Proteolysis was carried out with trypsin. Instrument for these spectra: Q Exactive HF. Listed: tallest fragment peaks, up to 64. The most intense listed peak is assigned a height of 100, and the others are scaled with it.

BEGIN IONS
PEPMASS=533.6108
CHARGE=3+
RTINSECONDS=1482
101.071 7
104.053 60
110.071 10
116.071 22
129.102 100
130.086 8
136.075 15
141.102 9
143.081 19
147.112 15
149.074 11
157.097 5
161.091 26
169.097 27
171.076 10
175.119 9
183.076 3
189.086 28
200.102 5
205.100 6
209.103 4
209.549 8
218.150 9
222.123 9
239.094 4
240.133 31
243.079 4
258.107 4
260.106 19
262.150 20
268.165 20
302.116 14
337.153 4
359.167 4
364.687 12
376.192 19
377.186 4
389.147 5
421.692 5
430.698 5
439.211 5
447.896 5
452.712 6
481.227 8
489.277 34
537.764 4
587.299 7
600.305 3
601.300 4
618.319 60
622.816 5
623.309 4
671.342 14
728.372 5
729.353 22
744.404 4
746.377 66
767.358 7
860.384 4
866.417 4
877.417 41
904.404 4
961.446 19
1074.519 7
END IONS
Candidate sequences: {"EKPAVLGHDEAAYAK": "99%"}
Molecular formula: C71H111N19O23 | Calculated mass: 1597.8100 Da | Cleavages seen: 10 of 14 | Observed mass: 1597.811 Da | Order taken from the database: E1-K2, D9-E10, A11-Y13
Peak identities:
| m/z | ion |
|---|---|
| 110.071 | H immonium |
| 129.102 | y1-H2O |
| 130.086 | y1-NH3 |
| 136.075 | Y immonium |
| 147.112 | y1 |
| 169.097 | b3-H2O 2+ |
| 218.150 | y2 |
| 240.133 | b2-H2O |
| 262.150 | y5 2+ |
| 268.165 | PAV internal |
| 447.896 | y13 3+ |
| 452.712 | y8 2+ |
| 481.227 | y9 2+ |
| 537.764 | y10 2+ |
| 587.299 | y11 2+ |
| 601.300 | b12-NH3 2+ |
| 622.816 | y12 2+ |
| 671.342 | y13 2+ |
| 767.358 | y7 |
| 961.446 | y9 |
| 1074.519 | y10 |
Apparently also in the isolation window: STMQELNSR/2 at m/z 533.25, with y1 175.119, b2 189.086, y3 376.192, y4 489.277, y5 618.319, y6 746.377, y7 877.417